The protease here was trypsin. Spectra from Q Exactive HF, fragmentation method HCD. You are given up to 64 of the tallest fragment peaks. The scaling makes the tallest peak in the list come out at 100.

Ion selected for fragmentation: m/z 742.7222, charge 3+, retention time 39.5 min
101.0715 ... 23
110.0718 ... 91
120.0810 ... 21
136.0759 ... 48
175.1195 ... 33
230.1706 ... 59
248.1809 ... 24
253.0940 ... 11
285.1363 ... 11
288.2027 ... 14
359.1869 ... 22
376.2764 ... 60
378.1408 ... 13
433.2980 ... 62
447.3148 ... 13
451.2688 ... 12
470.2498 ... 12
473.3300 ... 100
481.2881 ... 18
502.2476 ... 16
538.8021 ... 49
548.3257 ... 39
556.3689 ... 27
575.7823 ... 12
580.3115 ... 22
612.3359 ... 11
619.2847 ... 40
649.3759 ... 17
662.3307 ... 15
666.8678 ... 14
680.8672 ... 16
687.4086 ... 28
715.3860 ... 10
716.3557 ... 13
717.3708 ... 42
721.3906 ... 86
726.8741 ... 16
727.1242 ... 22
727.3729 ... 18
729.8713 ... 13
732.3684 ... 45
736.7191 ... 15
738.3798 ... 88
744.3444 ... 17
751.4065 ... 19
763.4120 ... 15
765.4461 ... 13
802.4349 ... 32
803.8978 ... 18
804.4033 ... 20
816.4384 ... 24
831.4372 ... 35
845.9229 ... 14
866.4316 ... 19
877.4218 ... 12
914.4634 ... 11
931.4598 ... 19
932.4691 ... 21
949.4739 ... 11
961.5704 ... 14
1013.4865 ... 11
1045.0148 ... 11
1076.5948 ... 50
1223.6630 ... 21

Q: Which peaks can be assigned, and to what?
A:
mz,ion
473.3300,y2
110.0718,imm(H)
738.3798,b10(2+)
721.3906,p-CH4SO(3+)
376.2764,y1
230.1706,intact tag
1076.5948,b7
538.8021,b7(2+)
802.4349,y5-CH4SO
687.4086,y4-CH4SO
556.3689,y3-CH4SO
1223.6630,b8
120.0810,imm(F)
804.4033,b11(2+) 13C
866.4316,y5
751.4065,y4
481.2881,b6(2+)
803.8978,b11(2+)
680.8672,b9(2+)
502.2476,y6(2+)
736.7191,p-H2O(3+)
961.5704,b6
729.8713,b10-NH3(2+)
470.2498,y6-CH4SO(2+)
877.4218,b12(2+)
575.7823,y7(2+)
612.3359,b8(2+)

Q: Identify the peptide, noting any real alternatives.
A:
* (tmt)-RVFITDDFHDMM(ox)PK(tmt) (95%)
* (tmt)-RVFITDDFHDM(ox)MPK(tmt) (5%)
Too few site-determining ions to place the modification firmly.

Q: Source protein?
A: Endoplasmin (Hsp90b1, Q66HD0), residues 415 to 428.

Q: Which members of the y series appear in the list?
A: y1, y2, y4, y5, y6 and y7.

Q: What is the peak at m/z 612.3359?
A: Assignment for m/z 612.3359: b8(2+), i.e. the first 8 residues (RVFITDDF), charge 2+.

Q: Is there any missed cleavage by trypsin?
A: Yes; the enzyme missed 1, after R1.